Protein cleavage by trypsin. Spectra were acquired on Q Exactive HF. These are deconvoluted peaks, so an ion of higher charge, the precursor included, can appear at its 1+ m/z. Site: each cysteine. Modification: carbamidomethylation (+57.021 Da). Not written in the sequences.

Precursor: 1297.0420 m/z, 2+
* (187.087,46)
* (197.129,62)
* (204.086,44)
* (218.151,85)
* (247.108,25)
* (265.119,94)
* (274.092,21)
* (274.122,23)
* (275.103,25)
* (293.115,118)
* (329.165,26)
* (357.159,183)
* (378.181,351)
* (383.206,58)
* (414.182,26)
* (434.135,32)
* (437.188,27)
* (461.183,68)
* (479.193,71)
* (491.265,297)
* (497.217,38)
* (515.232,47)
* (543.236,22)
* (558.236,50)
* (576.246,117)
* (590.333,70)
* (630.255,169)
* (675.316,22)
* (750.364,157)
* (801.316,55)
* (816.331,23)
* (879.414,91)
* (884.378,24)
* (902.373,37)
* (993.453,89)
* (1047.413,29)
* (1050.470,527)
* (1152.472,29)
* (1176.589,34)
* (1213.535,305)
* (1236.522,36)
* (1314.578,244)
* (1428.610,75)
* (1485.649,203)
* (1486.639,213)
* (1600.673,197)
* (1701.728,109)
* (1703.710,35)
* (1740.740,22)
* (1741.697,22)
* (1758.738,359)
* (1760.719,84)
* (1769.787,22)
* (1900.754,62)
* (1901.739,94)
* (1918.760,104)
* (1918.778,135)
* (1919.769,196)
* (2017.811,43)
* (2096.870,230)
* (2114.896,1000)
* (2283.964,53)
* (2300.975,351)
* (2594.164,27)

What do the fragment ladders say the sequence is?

Precursor (2+) at m/z 1297.0420: neutral mass 2592.069 Da.

From the C-terminus, the y series, with water plus one proton (19.018) as its origin:
y2 218.151: +199.133 = perhaps A + K (order unknown)
y3 378.181: +160.030 = C(+57.02)
y4 491.265: +113.084 = L/I
y5 590.333: +99.068 = V
y6 750.364: +160.031 = C(+57.02)
y7 879.414: +129.050 = E
y8 993.453: +114.039 = N
y9 1050.470: +57.017 = G
y10 1213.535: +163.065 = Y
y11 1314.578: +101.043 = T
y13 1485.649: +171.071 = perhaps G + N (order unknown)
y14 1600.673: +115.024 = D
y15 1701.728: +101.055 = T
y16 1758.738: +57.010 = G
y17 1918.778: +160.040 = C(+57.02)
y19 2114.896: +196.118 = perhaps P + V (order unknown)
y20 2300.975: +186.079 = W
MH+ exceeds the last y ion by 292.10, corresponding to perhaps E + Y (order unknown)

In the b series, reading runs from the N-terminus and begins at a proton (1.007):
b2 293.115: +292.108 = perhaps E + Y (order unknown)
b3 479.193: +186.078 = W
b4 576.246: +97.053 = P
b5 675.316: +99.070 = V

That gives (292.108 Da)WPVCGTD(171.071 Da)TYGNECVLC(199.133 Da); these steps do not settle the rest. Each L may be isoleucine.

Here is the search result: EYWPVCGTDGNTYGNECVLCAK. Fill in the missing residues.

Gap 292.108 -> EY (292.106)
Gap 171.071 -> GN (171.064)
Gap 199.133 -> AK (199.132)
Its calculated mass is 2592.072 Da, and the precursor gives 2592.069.

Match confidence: 99%
Ions assigned: 218.151 y2+, 378.181 y3+, 491.265 y4+, 590.333 y5+, 750.364 y6+, 879.414 y7+, 993.453 y8+, 1050.470 y9+, 1213.535 y10+, 1314.578 y11+, 1485.649 y13+, 1600.673 y14+, 1701.728 y15+, 1758.738 y16+, 1918.778 y17+, 2114.896 y19+, 2300.975 y20+, 293.115 b2+, 479.193 b3+, 576.246 b4+, 675.316 b5+, 1740.740 y16-H2O+, 1900.754 y17-H2O+, 1901.739 y17-NH3+, 2096.870 y19-H2O+, 2283.964 y20-NH3+, 275.103 b2-H2O+, 461.183 b3-H2O+, 558.236 b4-H2O+, 265.119 a2+, 197.129 internal PV, 274.122 internal LC, 357.159 internal PVC, 383.206 internal WPV, 414.182 internal PVCG, 434.135 internal CGTD, 515.232 internal PVCGT, 543.236 internal WPVC, 630.255 internal PVCGTD, 1919.769 y17+ 13C